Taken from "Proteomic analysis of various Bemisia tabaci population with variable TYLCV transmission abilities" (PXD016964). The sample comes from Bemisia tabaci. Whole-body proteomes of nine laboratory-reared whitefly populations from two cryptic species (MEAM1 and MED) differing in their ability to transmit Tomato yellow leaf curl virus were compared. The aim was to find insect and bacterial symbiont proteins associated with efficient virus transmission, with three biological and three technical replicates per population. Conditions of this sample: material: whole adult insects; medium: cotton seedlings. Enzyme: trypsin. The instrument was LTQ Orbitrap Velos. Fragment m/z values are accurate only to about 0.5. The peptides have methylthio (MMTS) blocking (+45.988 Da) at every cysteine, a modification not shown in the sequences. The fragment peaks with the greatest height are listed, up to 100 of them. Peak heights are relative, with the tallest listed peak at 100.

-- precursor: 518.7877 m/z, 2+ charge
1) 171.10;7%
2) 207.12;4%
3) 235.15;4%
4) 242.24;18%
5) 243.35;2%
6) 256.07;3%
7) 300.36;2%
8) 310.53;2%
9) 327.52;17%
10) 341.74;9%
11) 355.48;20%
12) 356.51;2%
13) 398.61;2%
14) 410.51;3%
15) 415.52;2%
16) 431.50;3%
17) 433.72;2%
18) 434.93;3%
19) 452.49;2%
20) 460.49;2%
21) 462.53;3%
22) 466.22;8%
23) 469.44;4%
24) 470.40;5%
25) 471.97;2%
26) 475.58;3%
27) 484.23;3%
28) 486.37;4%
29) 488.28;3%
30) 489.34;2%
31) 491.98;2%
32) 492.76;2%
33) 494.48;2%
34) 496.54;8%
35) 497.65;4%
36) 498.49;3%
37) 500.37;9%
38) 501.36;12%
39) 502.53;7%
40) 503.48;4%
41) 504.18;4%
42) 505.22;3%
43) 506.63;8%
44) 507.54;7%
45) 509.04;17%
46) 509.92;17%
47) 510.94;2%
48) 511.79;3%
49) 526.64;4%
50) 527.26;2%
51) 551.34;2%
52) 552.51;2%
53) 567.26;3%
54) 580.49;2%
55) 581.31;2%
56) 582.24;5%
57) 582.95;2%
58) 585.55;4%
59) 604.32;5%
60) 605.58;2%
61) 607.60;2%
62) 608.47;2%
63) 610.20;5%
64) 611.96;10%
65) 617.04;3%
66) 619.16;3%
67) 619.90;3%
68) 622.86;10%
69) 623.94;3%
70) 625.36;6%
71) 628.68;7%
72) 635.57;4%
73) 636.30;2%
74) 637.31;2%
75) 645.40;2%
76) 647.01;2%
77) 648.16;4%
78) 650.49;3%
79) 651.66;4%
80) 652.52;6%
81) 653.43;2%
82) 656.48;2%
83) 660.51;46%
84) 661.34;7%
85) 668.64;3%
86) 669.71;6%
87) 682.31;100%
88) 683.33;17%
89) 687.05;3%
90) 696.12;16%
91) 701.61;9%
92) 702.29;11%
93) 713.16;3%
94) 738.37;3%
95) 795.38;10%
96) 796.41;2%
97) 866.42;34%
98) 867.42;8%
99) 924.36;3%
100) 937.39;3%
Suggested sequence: VAALPDEPPK
P(correct): 0.99
Mods: none; Elemental formula: C47H77N11O15; Calculated monoisotopic mass: 1035.5601 Da; Precursor error: +0.8 ppm; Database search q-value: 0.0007; Protein match: ATP synthase subunit d, mitochondrial (BEMITA_LOCUS1298, A0A9N9ZY25); Protein positions: 43-52; Taxon: Bemisia tabaci
Matched peaks: b2+ (171.10); b3+ (242.24); y6++ (341.74); y6+ (682.31); y6+ isotope (683.33); y7+ (795.38); y7+ isotope (796.41); y8+ (866.42); y8+ isotope (867.42); y9+ (937.39)